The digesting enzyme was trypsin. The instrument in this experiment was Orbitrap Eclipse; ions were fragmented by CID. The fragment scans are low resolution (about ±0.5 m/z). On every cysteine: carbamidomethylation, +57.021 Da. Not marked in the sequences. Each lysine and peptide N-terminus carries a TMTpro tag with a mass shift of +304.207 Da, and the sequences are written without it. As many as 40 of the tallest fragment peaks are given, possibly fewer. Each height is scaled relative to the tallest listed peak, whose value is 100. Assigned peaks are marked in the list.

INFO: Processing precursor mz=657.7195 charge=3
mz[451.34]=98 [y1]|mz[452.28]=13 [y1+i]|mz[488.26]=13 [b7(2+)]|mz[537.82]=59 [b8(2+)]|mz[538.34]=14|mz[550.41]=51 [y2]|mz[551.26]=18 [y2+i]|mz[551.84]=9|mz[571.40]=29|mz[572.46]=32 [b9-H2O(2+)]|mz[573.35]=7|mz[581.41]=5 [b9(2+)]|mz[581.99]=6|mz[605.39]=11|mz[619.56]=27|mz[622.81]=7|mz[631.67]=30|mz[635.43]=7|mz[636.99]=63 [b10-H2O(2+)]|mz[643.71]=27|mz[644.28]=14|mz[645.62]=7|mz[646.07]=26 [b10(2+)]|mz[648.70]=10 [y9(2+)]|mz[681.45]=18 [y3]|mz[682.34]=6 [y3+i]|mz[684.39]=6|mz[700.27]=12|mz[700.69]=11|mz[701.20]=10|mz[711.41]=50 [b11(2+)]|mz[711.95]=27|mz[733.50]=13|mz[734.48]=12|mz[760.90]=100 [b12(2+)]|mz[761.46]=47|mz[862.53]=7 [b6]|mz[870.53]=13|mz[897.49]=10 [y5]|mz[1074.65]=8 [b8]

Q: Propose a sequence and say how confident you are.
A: SLGNSVLVSEMVK
Probability: 0.99
Alternatives: none

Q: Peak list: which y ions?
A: y1, y2, y3, y5 and y9.

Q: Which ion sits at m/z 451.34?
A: Peak m/z 451.34 -> y1: the last residue (K), charge 1+.